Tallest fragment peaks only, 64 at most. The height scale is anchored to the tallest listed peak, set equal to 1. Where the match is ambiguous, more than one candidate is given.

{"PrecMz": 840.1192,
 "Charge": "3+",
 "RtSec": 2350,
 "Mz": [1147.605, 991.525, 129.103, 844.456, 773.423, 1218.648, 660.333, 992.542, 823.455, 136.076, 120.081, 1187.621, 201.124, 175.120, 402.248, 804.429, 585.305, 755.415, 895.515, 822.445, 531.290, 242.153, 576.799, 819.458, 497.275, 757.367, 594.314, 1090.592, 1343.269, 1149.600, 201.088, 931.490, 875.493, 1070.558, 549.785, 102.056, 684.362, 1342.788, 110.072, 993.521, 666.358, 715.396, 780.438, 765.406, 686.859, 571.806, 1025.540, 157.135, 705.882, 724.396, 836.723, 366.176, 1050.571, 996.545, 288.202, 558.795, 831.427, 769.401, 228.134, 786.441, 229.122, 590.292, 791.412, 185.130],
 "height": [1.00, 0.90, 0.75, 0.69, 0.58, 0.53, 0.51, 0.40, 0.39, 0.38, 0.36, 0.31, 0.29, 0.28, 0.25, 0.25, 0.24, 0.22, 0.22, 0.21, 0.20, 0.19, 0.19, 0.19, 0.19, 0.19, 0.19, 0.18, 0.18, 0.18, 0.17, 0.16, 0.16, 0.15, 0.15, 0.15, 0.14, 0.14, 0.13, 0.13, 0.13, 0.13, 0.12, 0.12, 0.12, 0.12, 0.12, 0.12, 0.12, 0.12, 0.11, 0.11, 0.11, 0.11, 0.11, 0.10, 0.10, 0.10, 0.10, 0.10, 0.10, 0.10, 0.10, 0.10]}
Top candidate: LKNM[Oxidation]VTTPGGTAIAGVFALEEGGLR 0.98
Modifications: oxidation on M4
Elemental formula: C110H184N30O35S
Calculated mass: 2517.3261 Da
Share of listed intensity explained: 57%
Backbone bonds with an ion: 14 of 24
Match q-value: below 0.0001
Stretches of unproven order: L1-T7, P8-T11
Marked peaks: 1147.605: y11 | 991.525: y9 | 844.456: y8 | 773.423: y7 | 1218.648: y12 | 660.333: y6 | 120.081: imm(F) | 1187.621: b12 | 201.124: internal VT | 175.120: y1 | 402.248: y4 | 804.429: b7 | 585.305: b5-NH3 | 755.415: y7-H2O | 531.290: y5 | 242.153: internal IAG | 497.275: internal PGGTAI | 594.314: b12^2 | 1090.592: y10 | 549.785: b11-H2O^2 | 102.056: imm(E) | 666.358: y13^2 | 157.135: internal AI-CO | 705.882: b15-H2O^2 | 288.202: y2 | 558.795: b11^2 | 228.134: internal AGV | 185.130: internal AI

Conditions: The sample originates from Desulfofundulus sp. TPOSR. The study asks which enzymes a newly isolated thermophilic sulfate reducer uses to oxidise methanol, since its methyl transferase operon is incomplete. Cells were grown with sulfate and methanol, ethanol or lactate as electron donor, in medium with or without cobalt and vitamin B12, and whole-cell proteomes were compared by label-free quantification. Recorded for this sample: strain: TPOSR (DSM 110707); genome: GCF_011393055.1; material: cells; treatment: lactate (20 mM) as electron donor; time: mid-exponential phase. Proteins were subjected to digestion with trypsin. Instrument and fragmentation method: Orbitrap Exploris 480, HCD.